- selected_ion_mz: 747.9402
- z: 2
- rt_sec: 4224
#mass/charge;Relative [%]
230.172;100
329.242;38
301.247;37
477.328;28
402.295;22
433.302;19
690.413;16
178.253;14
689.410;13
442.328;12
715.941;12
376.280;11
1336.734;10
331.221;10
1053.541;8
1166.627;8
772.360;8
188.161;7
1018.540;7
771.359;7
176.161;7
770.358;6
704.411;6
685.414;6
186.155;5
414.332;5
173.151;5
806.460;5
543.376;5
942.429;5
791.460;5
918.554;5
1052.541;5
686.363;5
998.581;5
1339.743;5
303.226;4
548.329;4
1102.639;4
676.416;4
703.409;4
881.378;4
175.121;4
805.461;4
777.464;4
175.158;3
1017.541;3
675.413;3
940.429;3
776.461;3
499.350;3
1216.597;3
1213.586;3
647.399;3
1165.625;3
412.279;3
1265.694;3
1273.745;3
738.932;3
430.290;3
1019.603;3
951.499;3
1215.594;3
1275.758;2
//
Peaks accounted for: 376.280 = y1; 433.302 = y2; 548.329 = y3; 647.399 = y4; 918.554 = y7; 1019.603 = y8; 329.242 = b1; 1102.639 = y9-CH4SO; 412.279 = b2-CH4SO; 685.414 = b5-CH4SO; 998.581 = b8-CH4SO; 301.247 = a1; 715.941 = p-CH4SO++; 738.932 = p-H2O++; 230.172 = intact tag
Candidate sequences:
1) (tmt)-VM(ox)TATVVDGK(tmt): high, 99%
Mods: a TMT 6/10/11-plex tag on the N-terminus, oxidation on M2 and a TMT 6/10/11-plex tag on K10
Theoretical neutral mass: 1493.8529 Da
Explained intensity: 45%
Bonds covered: 7 of 9
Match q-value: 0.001
Species: Desulfitobacterium hafniense
Precursor neutral mass: 1493.866 Da
Order not fixed by the main ion series: A4-V6

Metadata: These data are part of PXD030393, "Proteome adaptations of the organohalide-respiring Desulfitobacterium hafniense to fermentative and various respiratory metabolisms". The sample under study is from Desulfitobacterium hafniense DCB-2. The protease used was trypsin. Instrument used: Orbitrap Fusion Lumos. Fragmentation used: HCD.